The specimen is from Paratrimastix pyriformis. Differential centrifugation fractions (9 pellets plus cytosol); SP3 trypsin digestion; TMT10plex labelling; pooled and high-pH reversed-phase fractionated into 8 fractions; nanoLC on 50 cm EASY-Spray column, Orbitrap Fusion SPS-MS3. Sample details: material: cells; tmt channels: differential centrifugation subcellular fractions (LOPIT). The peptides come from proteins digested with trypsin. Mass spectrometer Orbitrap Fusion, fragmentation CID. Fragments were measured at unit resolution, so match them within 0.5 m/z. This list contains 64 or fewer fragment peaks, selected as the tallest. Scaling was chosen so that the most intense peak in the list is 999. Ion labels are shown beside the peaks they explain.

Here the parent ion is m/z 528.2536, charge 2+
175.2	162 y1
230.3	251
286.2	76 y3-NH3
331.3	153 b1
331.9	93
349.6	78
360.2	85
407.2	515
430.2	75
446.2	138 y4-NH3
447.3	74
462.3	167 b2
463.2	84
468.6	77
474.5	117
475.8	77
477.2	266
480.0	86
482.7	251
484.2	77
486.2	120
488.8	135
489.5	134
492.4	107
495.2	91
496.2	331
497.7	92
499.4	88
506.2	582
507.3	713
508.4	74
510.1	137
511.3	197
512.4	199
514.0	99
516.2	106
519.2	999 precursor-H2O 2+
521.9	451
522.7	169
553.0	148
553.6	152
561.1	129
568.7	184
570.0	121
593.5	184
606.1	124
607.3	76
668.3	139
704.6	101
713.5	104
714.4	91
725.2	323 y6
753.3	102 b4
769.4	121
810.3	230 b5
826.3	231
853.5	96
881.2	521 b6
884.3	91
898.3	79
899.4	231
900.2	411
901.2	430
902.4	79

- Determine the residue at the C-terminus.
  R = arginine.

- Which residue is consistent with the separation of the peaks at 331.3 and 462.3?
  The gap amounts to 131.0; the matching residue is methionine (M) at residue mass 131.0.

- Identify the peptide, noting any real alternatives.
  {"(tmt)-TMMC(cam)GAR": "fairly high"}

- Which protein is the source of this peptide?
  Uncharacterized protein (PAPYR_4138, A0ABQ8UKK4), residues 70 to 76.

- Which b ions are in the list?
  b1, b2, b4, b5 and b6.

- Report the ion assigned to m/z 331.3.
  m/z 331.3 is assigned as b1, that is, the first residue (T), charge 1+.